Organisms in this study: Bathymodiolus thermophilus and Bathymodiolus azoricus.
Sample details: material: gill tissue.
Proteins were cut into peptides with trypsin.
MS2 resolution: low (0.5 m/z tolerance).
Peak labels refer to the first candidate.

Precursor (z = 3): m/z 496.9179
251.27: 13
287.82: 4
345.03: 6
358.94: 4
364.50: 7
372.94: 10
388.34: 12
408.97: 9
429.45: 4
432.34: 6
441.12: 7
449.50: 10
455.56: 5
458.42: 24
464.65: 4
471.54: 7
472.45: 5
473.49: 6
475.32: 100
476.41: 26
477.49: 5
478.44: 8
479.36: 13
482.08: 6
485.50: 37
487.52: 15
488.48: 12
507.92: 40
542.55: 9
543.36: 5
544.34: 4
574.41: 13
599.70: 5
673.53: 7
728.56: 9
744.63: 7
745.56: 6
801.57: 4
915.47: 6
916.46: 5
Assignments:
388.34  y3+
475.32  y4+
574.41  y5+
287.82  y5++
345.03  y6++
408.97  y8++
429.45  b4+
673.53  b6+
744.63  b7+
372.94  b7++
801.57  b8+
915.47  b9+
507.92  b10++
728.56  y7-NH3+
449.50  b9-H2O++
542.55  b11-H2O++
458.42  b9++ or y4-NH3+
476.41  y4+ iso1
Leading candidate: AKQTDEAGNVSNVR, probability 0.99
Modified residues: none
Chemical formula: C59H101N21O24
Theoretical neutral mass: 1487.7328 Da
Share of listed intensity explained: 62%
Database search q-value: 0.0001